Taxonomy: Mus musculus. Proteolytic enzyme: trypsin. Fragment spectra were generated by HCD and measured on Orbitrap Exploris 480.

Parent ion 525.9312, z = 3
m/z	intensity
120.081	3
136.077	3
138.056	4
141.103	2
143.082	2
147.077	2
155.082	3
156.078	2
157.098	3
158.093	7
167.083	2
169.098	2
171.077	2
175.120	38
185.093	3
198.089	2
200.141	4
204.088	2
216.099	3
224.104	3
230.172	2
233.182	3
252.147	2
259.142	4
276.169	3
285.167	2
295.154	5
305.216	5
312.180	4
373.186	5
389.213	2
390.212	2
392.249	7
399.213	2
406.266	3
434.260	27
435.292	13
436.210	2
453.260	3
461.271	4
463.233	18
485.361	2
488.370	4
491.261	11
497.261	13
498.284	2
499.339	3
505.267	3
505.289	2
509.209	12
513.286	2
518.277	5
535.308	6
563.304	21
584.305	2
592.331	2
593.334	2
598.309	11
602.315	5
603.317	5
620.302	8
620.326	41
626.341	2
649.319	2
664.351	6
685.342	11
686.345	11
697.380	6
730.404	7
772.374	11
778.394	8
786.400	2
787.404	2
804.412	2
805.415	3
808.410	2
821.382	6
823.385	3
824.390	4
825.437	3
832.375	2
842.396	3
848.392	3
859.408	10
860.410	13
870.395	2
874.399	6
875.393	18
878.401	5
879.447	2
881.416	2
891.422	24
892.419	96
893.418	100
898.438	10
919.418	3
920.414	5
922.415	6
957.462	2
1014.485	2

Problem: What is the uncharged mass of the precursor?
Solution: 1574.772 Da, which is the difference m/z − 1.00728 multiplied by 3.

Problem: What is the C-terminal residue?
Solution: Arginine, i.e. R.

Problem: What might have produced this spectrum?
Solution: [TMTpro]-EEGPSSSTGQHR
Confidence: 99%

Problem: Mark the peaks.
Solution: 158.09 y1-NH3, 175.12 y1, 295.15 y2-NH3, 305.22 tag ion, 312.18 y2, 406.27 a1, 434.26 b1, 497.26 y4, 535.31 a2, 563.30 b2, 592.33 a3, 598.31 y5, 602.32 b3-H2O, 620.33 b3, 685.34 y6, 772.37 y7, 786.40 b5-H2O, 787.40 b5-H2O isotope, 804.41 b5, 859.41 y8

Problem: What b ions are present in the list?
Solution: b1, b2, b3 and b5.

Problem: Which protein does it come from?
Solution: Pre-mRNA-processing factor 40 homolog B (Prpf40b, Q80W14), residues 243 to 254.